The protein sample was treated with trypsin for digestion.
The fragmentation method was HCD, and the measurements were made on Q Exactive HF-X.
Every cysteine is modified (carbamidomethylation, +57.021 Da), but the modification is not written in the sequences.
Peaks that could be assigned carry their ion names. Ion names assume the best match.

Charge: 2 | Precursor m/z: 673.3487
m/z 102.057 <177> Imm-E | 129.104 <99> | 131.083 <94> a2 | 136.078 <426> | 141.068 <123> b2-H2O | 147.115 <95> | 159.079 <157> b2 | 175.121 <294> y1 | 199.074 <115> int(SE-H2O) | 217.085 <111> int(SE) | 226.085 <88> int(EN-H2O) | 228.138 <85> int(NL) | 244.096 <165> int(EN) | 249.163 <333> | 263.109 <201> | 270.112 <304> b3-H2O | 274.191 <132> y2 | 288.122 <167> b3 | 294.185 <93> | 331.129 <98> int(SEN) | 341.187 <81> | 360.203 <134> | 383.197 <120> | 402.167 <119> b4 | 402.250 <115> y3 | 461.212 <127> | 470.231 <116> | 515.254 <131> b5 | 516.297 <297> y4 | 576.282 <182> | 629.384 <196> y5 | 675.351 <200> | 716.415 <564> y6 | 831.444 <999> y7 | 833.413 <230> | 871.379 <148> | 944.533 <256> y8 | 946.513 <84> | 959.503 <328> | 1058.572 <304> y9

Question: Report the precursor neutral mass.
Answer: Mass (neutral) 1344.683 Da, computed as (m/z − 1.00728) × 2.

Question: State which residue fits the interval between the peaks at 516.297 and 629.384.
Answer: The spacing comes out at 113.087. That corresponds to leucine or isoleucine (L/I), residue mass 113.084.

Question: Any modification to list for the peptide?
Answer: Negative.

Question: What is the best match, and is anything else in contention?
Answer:
1. ASENLDSLNQVR [99%]

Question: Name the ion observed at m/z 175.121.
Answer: The peak at m/z 175.121 is the ion y1, which here means the last residue (R), charge 1+.

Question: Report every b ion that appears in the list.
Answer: b2, b3, b4 and b5.

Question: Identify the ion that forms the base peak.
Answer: The signal at m/z 831.444 corresponds to y7, namely the last 7 residues (DSLNQVR), charge 1+.

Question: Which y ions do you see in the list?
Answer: y1, y2, y3, y4, y5, y6, y7, y8 and y9.